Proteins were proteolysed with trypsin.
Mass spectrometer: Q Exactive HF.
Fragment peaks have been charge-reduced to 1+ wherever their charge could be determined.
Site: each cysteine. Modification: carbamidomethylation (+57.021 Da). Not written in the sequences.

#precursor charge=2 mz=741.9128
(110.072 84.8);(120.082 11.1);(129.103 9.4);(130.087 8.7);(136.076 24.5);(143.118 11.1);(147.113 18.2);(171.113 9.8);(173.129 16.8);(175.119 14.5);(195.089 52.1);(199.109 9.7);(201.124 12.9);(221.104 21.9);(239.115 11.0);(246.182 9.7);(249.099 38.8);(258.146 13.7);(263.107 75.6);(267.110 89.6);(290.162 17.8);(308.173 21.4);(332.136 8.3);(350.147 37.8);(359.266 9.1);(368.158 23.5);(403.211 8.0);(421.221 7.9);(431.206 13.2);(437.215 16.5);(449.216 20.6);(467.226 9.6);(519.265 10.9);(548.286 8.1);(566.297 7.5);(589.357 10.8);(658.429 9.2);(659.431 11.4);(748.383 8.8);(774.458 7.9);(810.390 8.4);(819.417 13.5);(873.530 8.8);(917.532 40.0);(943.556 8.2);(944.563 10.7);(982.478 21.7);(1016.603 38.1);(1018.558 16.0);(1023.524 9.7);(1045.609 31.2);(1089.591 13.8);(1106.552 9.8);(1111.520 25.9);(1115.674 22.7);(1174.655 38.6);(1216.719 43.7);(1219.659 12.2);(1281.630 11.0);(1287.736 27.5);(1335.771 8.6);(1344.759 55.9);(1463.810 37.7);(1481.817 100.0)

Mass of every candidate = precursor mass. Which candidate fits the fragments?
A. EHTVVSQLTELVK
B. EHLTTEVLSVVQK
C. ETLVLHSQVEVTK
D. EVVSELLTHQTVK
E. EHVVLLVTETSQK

A = EHTVVSQLTELVK. Counting the matched b and y ions gives 12 for A, 4 for B, 1 for C, 2 for D and 4 for E.

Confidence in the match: 99%
Fragment annotation:
y1	147.113
y2	246.182
y3	359.266
y5	589.357
y8	917.532
y9	1016.603
y10	1115.674
y11	1216.719
b2	267.110
b3	368.158
b4	467.226
b5	566.297
y1-H2O	129.103
y1-NH3	130.087
y12-H2O	1335.771
b2-H2O	249.099
b3-H2O	350.147
b4-H2O	449.216
b5-H2O	548.286
b10-H2O	1106.552
a2	239.115
immonium H	110.072